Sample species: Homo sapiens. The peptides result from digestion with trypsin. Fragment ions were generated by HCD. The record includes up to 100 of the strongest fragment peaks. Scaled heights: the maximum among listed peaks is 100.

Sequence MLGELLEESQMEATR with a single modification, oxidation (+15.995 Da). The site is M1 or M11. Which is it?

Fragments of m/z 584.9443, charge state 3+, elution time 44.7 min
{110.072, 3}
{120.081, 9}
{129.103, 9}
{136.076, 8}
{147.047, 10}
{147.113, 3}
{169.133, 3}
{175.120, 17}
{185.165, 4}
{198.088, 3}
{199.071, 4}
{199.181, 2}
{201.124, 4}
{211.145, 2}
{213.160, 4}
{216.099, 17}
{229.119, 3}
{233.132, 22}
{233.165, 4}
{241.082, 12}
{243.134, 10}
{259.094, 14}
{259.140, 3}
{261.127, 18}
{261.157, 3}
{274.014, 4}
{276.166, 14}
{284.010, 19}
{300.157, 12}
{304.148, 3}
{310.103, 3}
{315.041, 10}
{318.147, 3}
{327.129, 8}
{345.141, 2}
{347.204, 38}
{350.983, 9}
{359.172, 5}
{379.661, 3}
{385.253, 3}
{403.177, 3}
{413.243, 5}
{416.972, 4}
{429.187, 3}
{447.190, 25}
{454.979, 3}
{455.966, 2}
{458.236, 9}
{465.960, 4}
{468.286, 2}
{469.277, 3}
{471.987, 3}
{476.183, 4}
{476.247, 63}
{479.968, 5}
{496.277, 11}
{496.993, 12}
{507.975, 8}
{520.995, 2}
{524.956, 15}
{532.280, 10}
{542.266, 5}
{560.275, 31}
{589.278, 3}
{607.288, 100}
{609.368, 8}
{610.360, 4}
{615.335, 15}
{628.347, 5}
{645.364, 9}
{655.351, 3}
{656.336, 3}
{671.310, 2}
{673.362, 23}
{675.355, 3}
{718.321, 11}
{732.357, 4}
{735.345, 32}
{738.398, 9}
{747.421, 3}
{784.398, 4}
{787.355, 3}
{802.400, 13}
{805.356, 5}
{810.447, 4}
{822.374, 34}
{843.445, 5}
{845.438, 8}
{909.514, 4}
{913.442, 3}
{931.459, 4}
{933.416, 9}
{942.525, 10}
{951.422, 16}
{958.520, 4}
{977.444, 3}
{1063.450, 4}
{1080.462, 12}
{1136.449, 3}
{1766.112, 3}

There is a fit between y5 at 607.288, y6 at 735.345 and y7 at 822.374 and M1, and none between y5 at 607.288, y6 at 735.345 and y7 at 822.374 and M11. The site is M1, and the peptide is written M(ox)LGELLEESQMEATR.

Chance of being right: 0.99
Identified fragments: 175.120 = y1 | 276.166 = y2 | 347.204 = y3 | 476.247 = y4 | 607.288 = y5 | 304.148 = y5++ | 735.345 = y6 | 822.374 = y7 | 951.422 = y8 | 1080.462 = y9 | 261.127 = b2 | 318.147 = b3 | 447.190 = b4 | 560.275 = b5 | 673.362 = b6 | 802.400 = b7 | 259.140 = y2-NH3 | 458.236 = y4-H2O | 589.278 = y5-H2O | 718.321 = y6-NH3 | 359.172 = y6-H2O++ | 805.356 = y7-NH3 | 403.177 = y7-NH3++ | 933.416 = y8-H2O | 496.277 = b5-CH4SO | 542.266 = b5-H2O | 655.351 = b6-H2O | 784.398 = b7-H2O | 913.442 = b8-H2O | 233.132 = a2 | 532.280 = a5 | 645.364 = a6 | 198.088 = internal-SQ-H2O | 216.099 = internal-SQ | 241.082 = internal-EE-H2O | 243.134 = internal-EL | 259.094 = internal-EE | 300.157 = internal-LGE | 327.129 = internal-ESQ-H2O | 345.141 = internal-ESQ | 413.243 = internal-LGEL | 476.183 = internal-ESQM